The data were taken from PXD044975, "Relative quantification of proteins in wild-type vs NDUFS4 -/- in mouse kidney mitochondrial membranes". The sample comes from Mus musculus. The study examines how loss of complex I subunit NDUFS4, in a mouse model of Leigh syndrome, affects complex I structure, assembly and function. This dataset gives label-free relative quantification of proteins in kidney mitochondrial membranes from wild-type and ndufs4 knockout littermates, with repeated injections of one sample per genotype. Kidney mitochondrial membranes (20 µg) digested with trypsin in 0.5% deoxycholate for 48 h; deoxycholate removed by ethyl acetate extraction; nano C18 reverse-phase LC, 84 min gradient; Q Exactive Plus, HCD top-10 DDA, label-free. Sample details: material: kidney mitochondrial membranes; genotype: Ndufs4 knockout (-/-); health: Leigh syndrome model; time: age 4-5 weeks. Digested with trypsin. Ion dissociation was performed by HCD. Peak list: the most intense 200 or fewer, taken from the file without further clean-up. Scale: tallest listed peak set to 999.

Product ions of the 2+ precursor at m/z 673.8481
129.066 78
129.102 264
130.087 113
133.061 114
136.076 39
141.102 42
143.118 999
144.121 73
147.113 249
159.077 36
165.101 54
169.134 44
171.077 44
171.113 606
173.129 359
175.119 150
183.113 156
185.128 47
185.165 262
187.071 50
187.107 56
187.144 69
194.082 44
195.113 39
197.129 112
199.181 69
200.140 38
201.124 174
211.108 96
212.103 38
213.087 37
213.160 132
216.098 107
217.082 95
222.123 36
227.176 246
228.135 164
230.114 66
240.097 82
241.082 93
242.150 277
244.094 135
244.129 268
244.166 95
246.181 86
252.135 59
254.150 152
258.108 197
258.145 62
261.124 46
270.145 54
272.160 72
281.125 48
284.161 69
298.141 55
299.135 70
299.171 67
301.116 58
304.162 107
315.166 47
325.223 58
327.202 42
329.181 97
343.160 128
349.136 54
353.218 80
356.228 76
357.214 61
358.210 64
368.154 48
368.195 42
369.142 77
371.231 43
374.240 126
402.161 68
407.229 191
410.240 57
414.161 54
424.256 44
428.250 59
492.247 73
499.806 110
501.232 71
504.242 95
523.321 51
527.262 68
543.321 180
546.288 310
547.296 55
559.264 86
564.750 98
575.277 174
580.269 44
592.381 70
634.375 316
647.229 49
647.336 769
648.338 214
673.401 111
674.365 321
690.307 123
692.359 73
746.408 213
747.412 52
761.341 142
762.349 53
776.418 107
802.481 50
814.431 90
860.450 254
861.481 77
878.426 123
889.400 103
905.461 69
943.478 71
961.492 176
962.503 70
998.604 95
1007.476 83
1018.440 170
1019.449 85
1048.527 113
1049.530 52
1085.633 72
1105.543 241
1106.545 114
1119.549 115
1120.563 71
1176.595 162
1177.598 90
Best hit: GIAGSTNVTGDQVK
Reliability: 99%
Modified residues: none
Molecular formula: C55H95N17O22
Theoretical neutral mass: 1345.6838 Da
Mass error: -1.6 ppm
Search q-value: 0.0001
Taxon: Mus musculus
Neutral mass: 1345.682 Da
Residues the ladder does not order: G1-I2, G10-D11
Matched peaks: y1-18 = 129.102, y1-17 = 130.087, a2 = 143.118, a2+i = 144.121, y1 = 147.113, b2 = 171.113, internal-AGS = 216.098, b3 = 242.150, y2 = 246.181, internal-VTG = 258.145, b4 = 299.171, internal-GDQ = 301.116, internal-TNV = 315.166, internal-IAGS = 329.181, internal-DQV = 343.160, y3-18 = 356.228, y3-17 = 357.214, b5-18 = 368.195, y3 = 374.240, internal-TGDQ = 402.161, y5 = 546.288, y5+i = 547.296, y6 = 647.336, y6+i = 648.338, y7 = 746.408, y7+i = 747.412, y8 = 860.450, y9-18 = 943.478, y9 = 961.492, y9+i = 962.503, y10 = 1048.527, y10+i = 1049.530, y11 = 1105.543, y11+i = 1106.545, y12 = 1176.595, y12+i = 1177.598